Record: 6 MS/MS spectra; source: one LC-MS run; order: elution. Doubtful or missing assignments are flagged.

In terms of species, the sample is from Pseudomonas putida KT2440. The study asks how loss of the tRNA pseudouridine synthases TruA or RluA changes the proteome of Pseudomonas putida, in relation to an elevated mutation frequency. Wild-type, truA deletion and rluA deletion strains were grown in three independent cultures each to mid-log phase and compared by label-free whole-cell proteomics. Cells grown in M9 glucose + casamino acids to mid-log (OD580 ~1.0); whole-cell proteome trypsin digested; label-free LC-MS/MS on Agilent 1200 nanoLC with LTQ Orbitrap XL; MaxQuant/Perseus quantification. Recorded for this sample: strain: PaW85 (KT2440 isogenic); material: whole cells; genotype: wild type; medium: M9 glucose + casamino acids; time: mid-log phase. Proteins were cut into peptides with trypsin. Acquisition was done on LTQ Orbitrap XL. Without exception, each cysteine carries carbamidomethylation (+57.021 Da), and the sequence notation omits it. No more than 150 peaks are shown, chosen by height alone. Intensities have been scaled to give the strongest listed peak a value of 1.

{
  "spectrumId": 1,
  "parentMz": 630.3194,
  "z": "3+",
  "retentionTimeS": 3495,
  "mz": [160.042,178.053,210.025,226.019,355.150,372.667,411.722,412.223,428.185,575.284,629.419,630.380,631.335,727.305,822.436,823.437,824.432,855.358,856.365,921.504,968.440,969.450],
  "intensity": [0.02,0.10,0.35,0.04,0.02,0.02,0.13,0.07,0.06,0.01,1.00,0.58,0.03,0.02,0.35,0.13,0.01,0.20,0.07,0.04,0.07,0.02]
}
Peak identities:
ion	m/z
y7	822.44
y7^2	411.72
y8	921.50
b8	727.31
b9	855.36
b9^2	428.19
b10	968.44
b8-18^2	355.15
int. PGKEY	575.28
y7^2 M+1	412.22
y7 M+1	823.44
b9 M+1	856.37
b10 M+1	969.45
Sequence: SDHSGATAQIVPGKEYTK (60%)

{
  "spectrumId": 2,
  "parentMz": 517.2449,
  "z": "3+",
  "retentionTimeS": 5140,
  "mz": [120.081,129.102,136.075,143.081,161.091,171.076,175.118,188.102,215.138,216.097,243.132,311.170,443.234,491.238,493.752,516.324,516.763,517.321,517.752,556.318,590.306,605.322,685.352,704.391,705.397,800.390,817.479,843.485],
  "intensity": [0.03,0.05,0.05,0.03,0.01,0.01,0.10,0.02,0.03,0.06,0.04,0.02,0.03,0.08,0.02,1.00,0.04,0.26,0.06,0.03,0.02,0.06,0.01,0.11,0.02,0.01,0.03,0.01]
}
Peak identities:
ion	m/z
y1	175.12
y4	491.24
y5	590.31
b4	443.23
b5	556.32
b7	800.39
Sequence: RAQSLEDCVNMAR (99%)

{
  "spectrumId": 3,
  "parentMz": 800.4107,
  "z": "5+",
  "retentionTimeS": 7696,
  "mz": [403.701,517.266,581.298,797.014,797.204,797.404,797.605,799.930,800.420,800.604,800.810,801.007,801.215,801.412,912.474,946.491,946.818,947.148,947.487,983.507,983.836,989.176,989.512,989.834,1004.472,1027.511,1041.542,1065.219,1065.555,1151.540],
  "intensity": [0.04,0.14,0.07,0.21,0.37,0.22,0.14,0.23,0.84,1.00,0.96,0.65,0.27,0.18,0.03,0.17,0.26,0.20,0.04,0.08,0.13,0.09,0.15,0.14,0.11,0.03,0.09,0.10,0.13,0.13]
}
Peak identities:
ion	m/z
y9	1004.47
y10	1151.54
y19^2	1027.51
y27^3	946.49
y28^3	989.18
b7^2	403.70
b10^2	517.27
b11^2	581.30
p-17^5	797.01
y27^3 M+1	946.82
y27^3 M+2	947.15
y27^3 M+3	947.49
y28^3 M+1	989.51
Sequence: HTKPNPMAGVQGGIVEKEAPLHASNVAIFNGETNKADR (60%)

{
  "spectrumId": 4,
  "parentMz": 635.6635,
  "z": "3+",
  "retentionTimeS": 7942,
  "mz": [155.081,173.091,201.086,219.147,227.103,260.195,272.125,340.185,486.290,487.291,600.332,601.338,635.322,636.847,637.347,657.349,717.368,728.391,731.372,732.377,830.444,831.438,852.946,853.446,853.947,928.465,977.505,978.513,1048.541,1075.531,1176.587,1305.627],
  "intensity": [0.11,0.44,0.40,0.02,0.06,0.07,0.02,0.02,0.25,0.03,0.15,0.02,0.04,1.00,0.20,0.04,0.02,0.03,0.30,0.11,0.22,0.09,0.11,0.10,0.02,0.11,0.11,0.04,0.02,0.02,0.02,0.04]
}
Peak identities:
ion	m/z
y2	260.20
y4	486.29
y6	731.37
y7	830.44
y8	977.51
y9	1048.54
y10	1176.59
y12^2	717.37
y15^2	852.95
b2	201.09
b3	272.13
b6	600.33
b9	928.47
b10	1075.53
b12	1305.63
a2	173.09
int. PE	227.10
int. PEI	340.19
y4 M+1	487.29
b6 M+1	601.34
y6 M+1	732.38
y15^2 M+1	853.45
y15^2 M+2	853.95
y8 M+1	978.51
Sequence: AEASLKEQAFVMNPEIK (99%)

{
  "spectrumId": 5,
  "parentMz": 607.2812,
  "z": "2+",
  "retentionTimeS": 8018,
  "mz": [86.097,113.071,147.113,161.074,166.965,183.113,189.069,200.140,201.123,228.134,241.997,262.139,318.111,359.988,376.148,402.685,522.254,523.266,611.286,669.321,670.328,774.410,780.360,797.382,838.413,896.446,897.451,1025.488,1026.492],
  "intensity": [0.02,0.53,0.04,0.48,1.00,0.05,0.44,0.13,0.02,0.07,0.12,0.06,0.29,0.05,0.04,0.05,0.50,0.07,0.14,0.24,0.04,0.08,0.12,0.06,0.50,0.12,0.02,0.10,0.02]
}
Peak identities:
ion	m/z
y1	147.11
y2	262.14
y4	522.25
y5	669.32
y6	797.38
y7	896.45
y8	1025.49
b2	189.07
b3	318.11
y6-17	780.36
a2	161.07
int. VQ-28	200.14
int. VQ	228.13
int. PYD	376.15
y5 M+1	670.33
y7 M+1	897.45
y8 M+1	1026.49
Sequence: GMEVQFPYDK (99%)

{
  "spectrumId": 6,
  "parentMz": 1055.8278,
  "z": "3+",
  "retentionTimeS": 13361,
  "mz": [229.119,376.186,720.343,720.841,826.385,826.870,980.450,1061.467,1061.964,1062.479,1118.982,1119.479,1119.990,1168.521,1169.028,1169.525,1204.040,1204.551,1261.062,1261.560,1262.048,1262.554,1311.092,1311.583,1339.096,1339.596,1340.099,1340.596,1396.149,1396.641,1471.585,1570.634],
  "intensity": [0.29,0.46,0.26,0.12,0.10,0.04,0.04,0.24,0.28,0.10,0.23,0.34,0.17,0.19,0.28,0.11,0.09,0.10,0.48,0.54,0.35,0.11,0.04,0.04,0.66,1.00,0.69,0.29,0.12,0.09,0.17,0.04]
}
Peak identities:
ion	m/z
y11^2	720.34
y13^2	826.39
y17^2	1061.47
y18^2	1118.98
y19^2	1168.52
y20^2	1204.04
y21^2	1261.06
y23^2	1339.10
b2	229.12
b3	376.19
y11^2 M+1	720.84
y17^2 M+1	1061.96
y18^2 M+1	1119.48
y18^2 M+2	1119.99
y19^2 M+1	1169.03
y19^2 M+2	1169.53
y20^2 M+1	1204.55
y21^2 M+1	1261.56
y23^2 M+1	1339.60
y23^2 M+2	1340.10
y23^2 M+3	1340.60
Sequence: DIFIGVNAVDYSGYPDCRPEFVEAFER (90%)